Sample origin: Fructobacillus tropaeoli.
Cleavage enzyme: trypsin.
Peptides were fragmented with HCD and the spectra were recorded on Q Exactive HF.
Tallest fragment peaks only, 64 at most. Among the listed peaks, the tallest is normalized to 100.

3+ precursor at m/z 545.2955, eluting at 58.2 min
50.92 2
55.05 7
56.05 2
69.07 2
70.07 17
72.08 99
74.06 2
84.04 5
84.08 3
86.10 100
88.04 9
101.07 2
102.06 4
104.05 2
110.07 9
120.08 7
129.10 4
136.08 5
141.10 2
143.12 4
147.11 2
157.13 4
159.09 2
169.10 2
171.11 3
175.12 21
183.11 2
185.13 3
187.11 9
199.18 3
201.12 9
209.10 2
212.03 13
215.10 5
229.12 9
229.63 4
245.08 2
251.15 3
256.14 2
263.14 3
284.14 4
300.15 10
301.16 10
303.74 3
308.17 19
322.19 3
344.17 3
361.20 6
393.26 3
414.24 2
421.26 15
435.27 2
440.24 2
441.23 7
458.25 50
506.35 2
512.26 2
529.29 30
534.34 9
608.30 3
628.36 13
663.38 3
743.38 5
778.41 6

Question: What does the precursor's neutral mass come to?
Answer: 1632.865 Da, from (m/z − 1.00728) × 3.

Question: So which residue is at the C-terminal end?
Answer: Arginine (R)

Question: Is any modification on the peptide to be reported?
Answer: No, none.

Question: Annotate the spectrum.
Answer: 175.12 (y1), 361.20 (y2), 458.25 (y3), 229.63 (y3²⁺), 529.29 (y4), 628.36 (y5), 743.38 (y6), 171.11 (b2), 308.17 (b3), 421.26 (b4), 534.34 (b5), 663.38 (b6), 778.41 (b7), 344.17 (y2-NH3), 440.24 (y3-H2O), 441.23 (y3-NH3), 512.26 (y4-NH3), 143.12 (a2), 393.26 (a4), 506.35 (a5), 141.10 (AP-CO internal), 169.10 (AP internal), 187.11 (DV-CO internal), 201.12 (DL-CO internal), 209.10 (AH internal), 215.10 (DV internal), 229.12 (DL internal), 245.08 (ED internal), 251.15 (HL internal), 256.14 (PW-CO internal), 284.14 (PW internal), 322.19 (AHL internal), 435.27 (AHLI internal), 70.07 (P immonium), 72.08 (V immonium), 84.04 (E-H2O immonium), 86.10 (L/I immonium), 88.04 (D immonium), 102.06 (E immonium), 110.07 (H immonium), 159.09 (W immonium)

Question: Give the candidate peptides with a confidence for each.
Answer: VAHLIEDLDVAPWR
Certainty: 99%

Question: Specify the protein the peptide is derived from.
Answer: ATP-dependent DNA helicase (pcrA, A0A3F3H0D4), residues 43 to 56 (not unique: other genes encoding it, 1).